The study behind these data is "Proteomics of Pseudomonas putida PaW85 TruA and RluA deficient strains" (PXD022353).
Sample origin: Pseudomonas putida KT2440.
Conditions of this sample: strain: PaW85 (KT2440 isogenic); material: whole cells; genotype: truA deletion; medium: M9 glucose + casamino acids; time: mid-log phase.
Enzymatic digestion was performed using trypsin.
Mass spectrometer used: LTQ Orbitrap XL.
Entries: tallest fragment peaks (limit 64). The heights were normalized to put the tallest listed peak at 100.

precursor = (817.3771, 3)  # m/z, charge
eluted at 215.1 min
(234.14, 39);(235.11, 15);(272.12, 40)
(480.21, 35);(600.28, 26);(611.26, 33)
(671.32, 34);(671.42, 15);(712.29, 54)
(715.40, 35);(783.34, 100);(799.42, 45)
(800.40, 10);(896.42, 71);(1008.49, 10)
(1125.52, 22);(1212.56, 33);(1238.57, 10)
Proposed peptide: GVDFSASMKDSLSTQLATMMDSK, probability 0.90
Error: -3.3 ppm; Backbone bonds with an ion: 9 of 22; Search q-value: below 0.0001; Organism: Pseudomonas putida; Neutral mass: 2449.109 Da; Residues the ladder does not order: G1-D3, F4-L12, T14-Q15, M20-D21, S22-K23
Annotated peaks: 783.34 y7+; 896.42 y8+; 712.29 y6+; 272.12 b3+; 234.14 y2+; 480.21 y4+; 611.26 y5+; 1212.56 y11+; 1125.52 y10+; 235.11 int FS; 1238.57 b12+